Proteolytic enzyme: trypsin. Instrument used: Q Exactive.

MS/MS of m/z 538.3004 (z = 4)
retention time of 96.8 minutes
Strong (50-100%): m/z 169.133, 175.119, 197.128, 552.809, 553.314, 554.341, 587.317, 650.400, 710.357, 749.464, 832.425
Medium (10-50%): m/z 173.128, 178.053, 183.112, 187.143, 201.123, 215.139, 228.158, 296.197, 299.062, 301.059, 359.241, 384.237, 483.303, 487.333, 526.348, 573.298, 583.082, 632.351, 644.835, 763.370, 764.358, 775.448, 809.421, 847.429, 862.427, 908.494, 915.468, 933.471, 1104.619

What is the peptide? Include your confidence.
IRNVAYDTLPVVVHGNGPTK
Certainty: 0.99

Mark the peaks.
- PVV internal, 296.197
- b3+, 384.237
- b4+, 483.303
- a5+, 526.348
- y11++, 552.809
- y11++ isotope, 553.314
- b5+, 554.341
- y6+, 573.298
- y7+, 710.357
- y8+, 809.421
- b7+, 832.425
- y9+, 908.494
- b8-H2O+, 915.468
- b8+, 933.471
- y11+, 1104.619

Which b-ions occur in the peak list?
b3, b4, b5, b7 and b8.